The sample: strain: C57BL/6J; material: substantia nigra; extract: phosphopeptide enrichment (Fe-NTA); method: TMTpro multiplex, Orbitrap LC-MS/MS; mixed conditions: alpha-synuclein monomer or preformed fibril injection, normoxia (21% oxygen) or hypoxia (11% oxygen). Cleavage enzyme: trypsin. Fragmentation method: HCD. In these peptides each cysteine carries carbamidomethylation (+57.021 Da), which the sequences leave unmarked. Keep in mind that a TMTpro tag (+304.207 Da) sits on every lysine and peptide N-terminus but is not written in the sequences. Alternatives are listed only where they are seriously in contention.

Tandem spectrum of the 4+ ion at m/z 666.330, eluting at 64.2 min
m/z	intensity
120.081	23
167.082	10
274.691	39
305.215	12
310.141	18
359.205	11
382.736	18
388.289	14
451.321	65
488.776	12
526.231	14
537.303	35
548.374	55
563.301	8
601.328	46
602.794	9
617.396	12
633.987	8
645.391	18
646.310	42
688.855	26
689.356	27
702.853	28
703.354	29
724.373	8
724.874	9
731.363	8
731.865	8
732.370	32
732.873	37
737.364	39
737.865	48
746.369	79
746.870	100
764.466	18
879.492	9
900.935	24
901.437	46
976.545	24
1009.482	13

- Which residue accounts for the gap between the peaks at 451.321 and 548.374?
  Spacing 97.053 -> proline (P), residue mass 97.053.

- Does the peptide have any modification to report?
  Yes, it has phosphorylation on S15.

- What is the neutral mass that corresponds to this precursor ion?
  2661.291 Da, i.e. (m/z − 1.00728) × 4.

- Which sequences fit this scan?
  EECPRPMSISPPDFS(+79.97)PK
Certainty: 99%
Competing matches: none

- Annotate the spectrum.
  120.081 immonium F
274.691 y2^2+
305.215 cleaved tag
310.141 int PPD
382.736 y4-H3PO4^2+
451.321 y1
488.776 y6-H3PO4^2+
537.303 y7-H3PO4^2+
548.374 y2
563.301 b2
602.794 b7^2+
617.396 y3-H3PO4
646.310 b8^2+
702.853 b9^2+
703.354 b9^2+ isotope
737.364 b10-H2O^2+
737.865 b10-H2O^2+ isotope
746.369 b10^2+
746.870 b10^2+ isotope
764.466 y4-H3PO4
879.492 y5-H3PO4
900.935 b13^2+
901.437 b13^2+ isotope
976.545 y6-H3PO4